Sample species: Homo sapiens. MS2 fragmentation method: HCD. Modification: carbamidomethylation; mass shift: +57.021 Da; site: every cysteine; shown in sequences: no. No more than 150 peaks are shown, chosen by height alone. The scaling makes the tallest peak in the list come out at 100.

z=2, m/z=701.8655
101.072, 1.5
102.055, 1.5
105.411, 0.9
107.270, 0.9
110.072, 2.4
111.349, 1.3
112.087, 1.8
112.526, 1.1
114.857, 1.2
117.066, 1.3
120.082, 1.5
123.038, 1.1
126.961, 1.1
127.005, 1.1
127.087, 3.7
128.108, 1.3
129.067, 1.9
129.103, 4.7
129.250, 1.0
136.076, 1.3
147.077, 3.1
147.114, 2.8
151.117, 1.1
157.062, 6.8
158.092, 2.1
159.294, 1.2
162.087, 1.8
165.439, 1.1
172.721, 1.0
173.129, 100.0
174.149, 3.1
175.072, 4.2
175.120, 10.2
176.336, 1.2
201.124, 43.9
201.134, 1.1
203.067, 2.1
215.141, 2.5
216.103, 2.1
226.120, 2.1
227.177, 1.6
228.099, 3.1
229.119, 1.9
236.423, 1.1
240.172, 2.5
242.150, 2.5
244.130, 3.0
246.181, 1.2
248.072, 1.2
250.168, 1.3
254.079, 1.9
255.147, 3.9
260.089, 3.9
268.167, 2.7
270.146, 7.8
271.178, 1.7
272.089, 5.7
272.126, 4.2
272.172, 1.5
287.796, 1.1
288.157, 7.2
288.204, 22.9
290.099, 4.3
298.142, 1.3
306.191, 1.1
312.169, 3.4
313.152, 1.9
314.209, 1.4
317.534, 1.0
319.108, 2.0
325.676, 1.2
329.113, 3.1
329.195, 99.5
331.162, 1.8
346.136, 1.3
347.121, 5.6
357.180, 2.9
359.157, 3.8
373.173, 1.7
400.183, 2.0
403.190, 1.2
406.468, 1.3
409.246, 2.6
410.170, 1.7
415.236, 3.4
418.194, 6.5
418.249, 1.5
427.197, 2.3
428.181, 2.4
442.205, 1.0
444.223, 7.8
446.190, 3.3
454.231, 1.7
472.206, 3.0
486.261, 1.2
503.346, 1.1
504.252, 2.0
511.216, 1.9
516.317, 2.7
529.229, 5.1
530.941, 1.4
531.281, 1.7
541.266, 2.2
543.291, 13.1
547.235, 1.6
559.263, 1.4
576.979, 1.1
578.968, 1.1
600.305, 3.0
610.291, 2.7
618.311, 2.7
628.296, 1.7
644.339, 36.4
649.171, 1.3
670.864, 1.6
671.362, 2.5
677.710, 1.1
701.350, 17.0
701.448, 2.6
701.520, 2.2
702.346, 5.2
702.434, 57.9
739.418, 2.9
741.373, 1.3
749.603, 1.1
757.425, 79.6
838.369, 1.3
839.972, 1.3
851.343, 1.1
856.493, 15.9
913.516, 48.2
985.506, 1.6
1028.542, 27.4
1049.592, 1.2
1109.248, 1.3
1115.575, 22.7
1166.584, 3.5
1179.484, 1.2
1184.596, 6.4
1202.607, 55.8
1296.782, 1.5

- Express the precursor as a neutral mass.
  Subtract 1.00728 from the m/z and multiply the result by 2: 1401.716 Da.

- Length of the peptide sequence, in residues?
  The peptide has 14 residues.

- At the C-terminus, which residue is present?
  Arginine (R).

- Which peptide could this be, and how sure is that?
  - SLSSDGVLTVN[Deamidated]GPR (99%)

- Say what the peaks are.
  175.120 = y1, 272.172 = y2, 329.195 = y3, 444.223 = y4, 543.291 = y5, 644.339 = y6, 757.425 = y7, 856.493 = y8, 913.516 = y9, 1028.542 = y10, 1115.575 = y11, 1202.607 = y12, 201.124 = b2, 288.157 = b3, 547.235 = b6, 158.092 = y1-NH3, 255.147 = y2-NH3, 312.169 = y3-NH3, 427.197 = y4-NH3, 739.418 = y7-H2O, 1184.596 = y12-H2O, 270.146 = b3-H2O, 357.180 = b4-H2O, 472.206 = b5-H2O, 529.229 = b6-H2O, 628.296 = b7-H2O, 173.129 = a2, 147.077 = internal SS-CO, 157.062 = internal SS-H2O, 175.072 = internal SS, 203.067 = internal SD, 215.141 = internal LT, 260.089 = internal SDG, 272.089 = internal SSD-H2O, 272.126 = internal DGV, 290.099 = internal SSD, 314.209 = internal VLT, 347.121 = internal SSDG, 359.157 = internal SDGV, 373.173 = internal TVN[Deamidated]G, 112.087 = Imm-R-NH3

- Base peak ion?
  The peak at m/z 173.129 comes from a2, that is, the first 2 residues (SL), charge 1+, minus CO.

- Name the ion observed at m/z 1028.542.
  m/z 1028.542 = y10; the last 10 residues (DGVLTVNGPR), charge 1+.

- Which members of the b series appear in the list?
  b2, b3 and b6.

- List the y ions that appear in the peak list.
  y1, y2, y3, y4, y5, y6, y7, y8, y9, y10, y11 and y12.